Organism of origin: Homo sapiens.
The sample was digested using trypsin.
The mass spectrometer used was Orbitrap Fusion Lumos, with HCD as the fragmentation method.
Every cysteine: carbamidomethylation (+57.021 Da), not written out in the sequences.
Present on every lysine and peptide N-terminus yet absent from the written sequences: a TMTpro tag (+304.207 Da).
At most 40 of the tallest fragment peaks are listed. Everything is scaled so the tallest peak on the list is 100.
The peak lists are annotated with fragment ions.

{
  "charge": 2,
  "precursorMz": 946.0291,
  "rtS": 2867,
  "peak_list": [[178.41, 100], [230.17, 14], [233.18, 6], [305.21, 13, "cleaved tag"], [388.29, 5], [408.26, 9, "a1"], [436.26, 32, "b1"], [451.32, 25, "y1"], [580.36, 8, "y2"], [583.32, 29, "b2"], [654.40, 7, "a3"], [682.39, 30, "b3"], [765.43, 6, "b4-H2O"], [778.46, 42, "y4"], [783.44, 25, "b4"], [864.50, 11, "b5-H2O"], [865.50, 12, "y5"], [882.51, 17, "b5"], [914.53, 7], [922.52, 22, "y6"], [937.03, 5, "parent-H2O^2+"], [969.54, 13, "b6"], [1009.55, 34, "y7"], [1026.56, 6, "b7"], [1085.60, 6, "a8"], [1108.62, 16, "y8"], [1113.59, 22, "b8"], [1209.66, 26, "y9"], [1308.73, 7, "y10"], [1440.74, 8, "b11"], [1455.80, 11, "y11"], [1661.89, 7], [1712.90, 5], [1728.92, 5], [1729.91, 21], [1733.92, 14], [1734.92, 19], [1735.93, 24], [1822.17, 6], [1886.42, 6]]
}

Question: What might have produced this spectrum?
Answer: MFVTVSGSPTEK (0.99)